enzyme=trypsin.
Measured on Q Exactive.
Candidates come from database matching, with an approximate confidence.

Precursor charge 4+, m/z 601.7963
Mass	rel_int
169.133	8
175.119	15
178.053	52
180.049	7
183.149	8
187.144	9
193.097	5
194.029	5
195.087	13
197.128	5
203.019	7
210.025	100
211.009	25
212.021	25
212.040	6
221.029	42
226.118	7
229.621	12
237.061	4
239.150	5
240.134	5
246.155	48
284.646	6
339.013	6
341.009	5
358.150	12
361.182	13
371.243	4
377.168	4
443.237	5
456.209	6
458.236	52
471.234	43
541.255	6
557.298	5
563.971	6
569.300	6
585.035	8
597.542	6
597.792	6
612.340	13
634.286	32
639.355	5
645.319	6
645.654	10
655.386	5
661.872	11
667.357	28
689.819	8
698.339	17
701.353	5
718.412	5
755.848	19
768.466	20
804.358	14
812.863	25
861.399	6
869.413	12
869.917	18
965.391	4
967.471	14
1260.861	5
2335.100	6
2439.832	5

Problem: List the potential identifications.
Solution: HGYLPVLNDKGEVMC[Carbamidomethyl]LC[Carbamidomethyl]SRR
Probability correct: 99%

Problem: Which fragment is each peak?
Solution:
- 471.234: b4
- 634.286: y10++
- 667.357: b6
- 812.863: y13++
- 755.848: y12++
- 869.917: y14++ 13C
- 698.339: y11++
- 175.119: y1
- 967.471: y16++
- 804.358: y13-NH3++
- 195.087: b2
- 869.413: y14++
- 358.150: b3
- 645.654: y16+++ 13C
- 689.819: y11-NH3++
- 541.255: y8++
- 597.542: parent-NH3++++
- 569.300: b10++
- 645.319: y16+++
- 284.646: b5++
- 597.792: parent-NH3++++ 13C
- 443.237: a4

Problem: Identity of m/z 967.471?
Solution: The peak at m/z 967.471 comes from y16++, that is, the last 16 residues (PVLNDKGEVMCLCSRR), charge 2+.

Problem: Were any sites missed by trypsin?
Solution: Cleavage was missed after K10 and R19, for a total of 2.